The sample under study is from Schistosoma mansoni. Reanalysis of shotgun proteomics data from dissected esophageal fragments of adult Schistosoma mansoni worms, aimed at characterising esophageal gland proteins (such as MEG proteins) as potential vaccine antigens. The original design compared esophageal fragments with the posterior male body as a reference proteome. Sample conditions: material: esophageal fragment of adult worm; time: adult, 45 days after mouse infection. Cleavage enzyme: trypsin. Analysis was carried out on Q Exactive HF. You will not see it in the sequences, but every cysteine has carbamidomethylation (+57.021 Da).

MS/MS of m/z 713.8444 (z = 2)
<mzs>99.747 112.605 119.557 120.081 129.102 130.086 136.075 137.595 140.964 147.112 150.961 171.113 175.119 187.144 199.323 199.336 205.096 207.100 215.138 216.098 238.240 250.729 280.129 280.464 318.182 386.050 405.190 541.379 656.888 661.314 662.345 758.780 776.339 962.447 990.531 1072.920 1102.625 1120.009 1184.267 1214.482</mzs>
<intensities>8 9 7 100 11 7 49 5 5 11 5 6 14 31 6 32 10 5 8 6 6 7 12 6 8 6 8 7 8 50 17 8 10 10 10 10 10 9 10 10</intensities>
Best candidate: IGFFSVDPDTNSK
ID confidence: confident, 99%
PTMs: none | Elemental formula: C64H95N15O22 | Calculated monoisotopic mass: 1425.6776 Da | Error: -2.4 ppm | Backbone bonds with an ion: 6 of 12 | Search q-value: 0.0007
Interpreted peaks:
120.081	imm(F)
129.102	y1-H2O
130.086	y1-NH3
147.112	y1
171.113	b2
318.182	b3
661.314	y6
776.339	y7
962.447	y9